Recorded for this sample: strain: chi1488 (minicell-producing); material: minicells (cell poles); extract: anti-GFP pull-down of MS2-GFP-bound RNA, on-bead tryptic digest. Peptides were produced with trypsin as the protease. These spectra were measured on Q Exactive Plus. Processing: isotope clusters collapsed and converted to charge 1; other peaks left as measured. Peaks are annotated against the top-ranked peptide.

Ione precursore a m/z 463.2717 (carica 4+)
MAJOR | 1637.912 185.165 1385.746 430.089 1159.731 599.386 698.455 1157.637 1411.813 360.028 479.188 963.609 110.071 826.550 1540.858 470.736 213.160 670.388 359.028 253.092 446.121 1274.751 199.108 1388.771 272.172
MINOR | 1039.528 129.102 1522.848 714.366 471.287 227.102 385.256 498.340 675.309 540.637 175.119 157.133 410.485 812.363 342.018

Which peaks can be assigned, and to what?
110.071 (imm. H) | 175.119 (y(1)) | 185.165 (a(2)) | 199.108 (int(PE-CO)) | 213.160 (b(2)) | 227.102 (int(PE)) | 253.092 (int(HD)) | 272.172 (y(2)) | 385.256 (y(3)) | 479.188 (int(PEHD)) | 498.340 (y(4)) | 599.386 (y(5)) | 675.309 (int(PEHDPV)) | 698.455 (y(6)) | 826.550 (y(7)) | 963.609 (y(8)) | 1159.731 (y(10)) | 1274.751 (y(11)) | 1411.813 (y(12)) | 1522.848 (y(13)-H2O) | 1540.858 (y(13)) | 1637.912 (y(14))

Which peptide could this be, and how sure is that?
LVPEHDPVHKVTIIPR
Chance of being right: 99%

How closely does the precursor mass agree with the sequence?
The expected m/z is 463.2716, making the error +0.2 ppm.

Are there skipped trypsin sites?
Cleavage did not occur after K10; the total is 1.

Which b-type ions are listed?
b2.